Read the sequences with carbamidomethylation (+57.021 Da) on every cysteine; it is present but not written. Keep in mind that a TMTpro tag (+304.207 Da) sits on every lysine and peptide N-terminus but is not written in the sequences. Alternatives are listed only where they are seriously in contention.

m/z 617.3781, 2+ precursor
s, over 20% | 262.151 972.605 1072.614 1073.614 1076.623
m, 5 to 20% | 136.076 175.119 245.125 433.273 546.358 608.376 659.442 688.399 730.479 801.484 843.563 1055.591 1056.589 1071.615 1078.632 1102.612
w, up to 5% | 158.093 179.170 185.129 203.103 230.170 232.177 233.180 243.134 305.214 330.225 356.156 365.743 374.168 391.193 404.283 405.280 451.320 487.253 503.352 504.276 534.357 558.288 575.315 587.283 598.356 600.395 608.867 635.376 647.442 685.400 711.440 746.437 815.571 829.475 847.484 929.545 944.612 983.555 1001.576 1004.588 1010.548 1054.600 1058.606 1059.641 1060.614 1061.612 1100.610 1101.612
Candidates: {"QLLALESR": "99%"}
Monoisotopic mass: 1232.7413 Da
Precursor mass error: +0.3 ppm
Share of listed intensity explained: 38%
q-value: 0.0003
Protein: Serine/threonine-protein kinase TAO2 (Taok2, Q6ZQ29)
Protein positions: 512-519
Fragment ions: y2 = 262.151 | b6 = 972.605 | b4 = 730.479 | precursor-H2O++ = 608.376 | y1 = 175.119 | b3 = 659.442 | b5 = 843.563 | b1 = 433.273 | b2 = 546.358 | y7 = 801.484 | y2-NH3 = 245.125 | y6 = 688.399 | y1-NH3 = 158.093 | y5 = 575.315 | b7 = 1059.641 | precursor-NH3++ = 608.867 | cleaved tag = 305.214 | a6 = 944.612 | y4 = 504.276 | y3 = 391.193 | a1 = 405.280 | y4-NH3 = 487.253 | y3-NH3 = 374.168 | y5-NH3 = 558.288 | a5 = 815.571

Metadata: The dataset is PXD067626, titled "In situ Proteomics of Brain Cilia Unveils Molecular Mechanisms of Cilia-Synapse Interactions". The biological source of the sample is Mus musculus. Enzyme used for proteolysis: trypsin. Ions fragmented via HCD.